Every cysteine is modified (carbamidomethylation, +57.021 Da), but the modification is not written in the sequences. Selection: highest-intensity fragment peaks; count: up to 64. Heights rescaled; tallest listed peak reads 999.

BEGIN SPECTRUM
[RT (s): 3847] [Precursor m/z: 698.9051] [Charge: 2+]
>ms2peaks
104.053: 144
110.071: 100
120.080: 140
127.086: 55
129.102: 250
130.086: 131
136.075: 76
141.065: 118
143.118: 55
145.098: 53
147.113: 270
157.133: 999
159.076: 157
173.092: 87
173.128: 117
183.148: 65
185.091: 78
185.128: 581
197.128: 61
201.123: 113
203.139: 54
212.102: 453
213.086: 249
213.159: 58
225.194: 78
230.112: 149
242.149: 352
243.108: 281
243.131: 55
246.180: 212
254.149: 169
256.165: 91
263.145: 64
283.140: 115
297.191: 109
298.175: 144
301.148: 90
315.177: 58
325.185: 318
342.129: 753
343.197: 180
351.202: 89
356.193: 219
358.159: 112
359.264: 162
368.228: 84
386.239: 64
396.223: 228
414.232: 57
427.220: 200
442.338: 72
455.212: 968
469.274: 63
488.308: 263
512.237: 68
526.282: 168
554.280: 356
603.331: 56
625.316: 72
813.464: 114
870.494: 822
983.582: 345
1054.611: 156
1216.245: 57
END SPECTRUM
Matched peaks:
129.10 y1-H2O
130.09 y1-NH3
141.07 internal GT-H2O
145.10 internal TA-CO
147.11 y1
157.13 a2
159.08 internal GT
173.09 internal TA
185.09 internal PD-CO
185.13 b2
212.10 internal GTA-H2O
213.09 internal PD
213.16 internal LV
230.11 internal GTA
242.15 b3
243.13 internal EL
246.18 y2
325.19 b4-H2O
342.13 internal PDE
343.20 b4
358.16 internal DEL
359.26 y3
386.24 a5
396.22 b5-H2O
414.23 b5
455.21 internal IPDE
488.31 y4
554.28 internal PDELV
603.33 y5
813.46 y7
870.49 y8
983.58 y9
1054.61 y10
Plausible peptides:
1. ALGTALGIPDELVK - 0.99
Modified residues: none; Explained intensity: 74%; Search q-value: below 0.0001; Order taken from the database: A1-L2, I8-P9

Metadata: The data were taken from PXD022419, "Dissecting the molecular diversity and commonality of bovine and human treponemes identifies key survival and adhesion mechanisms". Conditions of this sample: material: cell pellet. The digesting enzyme was trypsin. Tandem mass spectra were obtained on Q Exactive.